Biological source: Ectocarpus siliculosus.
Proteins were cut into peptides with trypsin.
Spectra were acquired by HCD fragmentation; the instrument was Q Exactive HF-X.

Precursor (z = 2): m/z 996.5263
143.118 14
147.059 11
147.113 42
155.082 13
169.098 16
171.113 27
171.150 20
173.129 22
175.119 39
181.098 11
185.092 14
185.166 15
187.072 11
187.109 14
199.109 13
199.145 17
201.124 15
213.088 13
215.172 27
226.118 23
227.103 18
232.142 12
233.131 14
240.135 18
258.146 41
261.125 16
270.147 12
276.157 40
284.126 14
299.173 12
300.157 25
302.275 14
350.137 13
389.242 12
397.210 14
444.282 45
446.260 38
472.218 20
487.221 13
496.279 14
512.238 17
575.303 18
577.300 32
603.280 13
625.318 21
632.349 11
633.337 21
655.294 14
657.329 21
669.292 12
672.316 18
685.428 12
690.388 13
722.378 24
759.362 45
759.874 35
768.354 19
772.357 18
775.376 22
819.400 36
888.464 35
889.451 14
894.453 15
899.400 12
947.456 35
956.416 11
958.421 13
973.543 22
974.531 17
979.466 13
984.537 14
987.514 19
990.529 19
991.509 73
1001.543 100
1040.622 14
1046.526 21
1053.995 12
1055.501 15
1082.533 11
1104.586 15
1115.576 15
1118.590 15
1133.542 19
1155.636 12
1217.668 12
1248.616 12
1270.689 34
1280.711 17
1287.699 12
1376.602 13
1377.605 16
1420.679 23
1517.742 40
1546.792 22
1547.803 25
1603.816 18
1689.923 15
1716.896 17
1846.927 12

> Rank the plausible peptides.
GGRDLFELLPTAFEGIEK, secure

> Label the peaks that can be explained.
147.113 -> y1+, 258.146 -> y2-H2O+, 270.147 -> int. PTA, 276.157 -> y2+, 300.157 -> int. EGI, 389.242 -> y3+, 446.260 -> y4+, 575.303 -> y5+, 603.280 -> int. PTAFEG, 722.378 -> y6+, 775.376 -> b7+, 888.464 -> b8+, 894.453 -> y8+, 973.543 -> a9+, 987.514 -> precursor-H2O++, 991.509 -> y9+, 1001.543 -> b9+, 1104.586 -> y10+, 1217.668 -> y11+, 1270.689 -> b12+, 1546.792 -> b14+, 1547.803 -> b14+ 13C, 1603.816 -> b15+, 1716.896 -> b16+

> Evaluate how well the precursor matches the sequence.
A theoretical m/z of 996.5255 puts the error at +0.8 ppm.

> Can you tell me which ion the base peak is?
It is b9+ at m/z 1001.543: the first 9 residues (GGRDLFELL), charge 1+.

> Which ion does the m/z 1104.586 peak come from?
At m/z 1104.586: y10+, corresponding to the last 10 residues (LPTAFEGIEK), charge 1+.

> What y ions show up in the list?
y1, y2, y3, y4, y5, y6, y8, y9, y10 and y11.